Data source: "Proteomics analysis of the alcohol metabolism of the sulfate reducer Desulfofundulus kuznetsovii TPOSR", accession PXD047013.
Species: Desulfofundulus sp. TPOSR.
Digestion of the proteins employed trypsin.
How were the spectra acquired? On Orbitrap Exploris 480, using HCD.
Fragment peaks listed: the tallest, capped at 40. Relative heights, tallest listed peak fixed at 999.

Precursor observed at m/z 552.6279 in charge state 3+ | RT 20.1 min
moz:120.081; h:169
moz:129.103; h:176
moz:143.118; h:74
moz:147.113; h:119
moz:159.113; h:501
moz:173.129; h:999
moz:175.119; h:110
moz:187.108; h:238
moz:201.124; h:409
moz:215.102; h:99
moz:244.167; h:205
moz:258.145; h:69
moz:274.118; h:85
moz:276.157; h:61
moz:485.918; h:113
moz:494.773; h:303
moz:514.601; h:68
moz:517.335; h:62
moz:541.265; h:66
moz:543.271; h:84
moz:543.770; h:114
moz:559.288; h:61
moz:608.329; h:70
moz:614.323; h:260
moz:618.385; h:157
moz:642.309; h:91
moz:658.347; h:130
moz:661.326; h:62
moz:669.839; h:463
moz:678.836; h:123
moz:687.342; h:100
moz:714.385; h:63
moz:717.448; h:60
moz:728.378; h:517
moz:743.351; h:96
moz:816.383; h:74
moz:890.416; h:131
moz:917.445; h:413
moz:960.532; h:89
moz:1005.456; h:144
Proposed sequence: SLVENH[Oxidation]GGEVTKLEK
Confidence: probable
Modified residues: oxidation on H6
Chemical formula: C70H118N20O26
Monoisotopic mass: 1654.8526 Da
Error: +5.6 ppm
Explained intensity: 52%
Backbone bonds with an ion: 10 of 14
Protein match: Small ribosomal subunit protein bS6 (rpsF, A0A1M6D3X8)
Measured neutral mass: 1654.862 Da
Peak annotations: y1-H2O = 129.103, y1 = 147.113, a2 = 173.129, b2 = 201.124, y2-H2O = 258.145, y2 = 276.157, y13+++ = 485.918, y4 = 517.335, b5 = 543.271, y11++ = 614.323, y5 = 618.385, y12-H2O++ = 669.839, y12++ = 678.836, y6 = 717.448, y13++ = 728.378, y9 = 960.532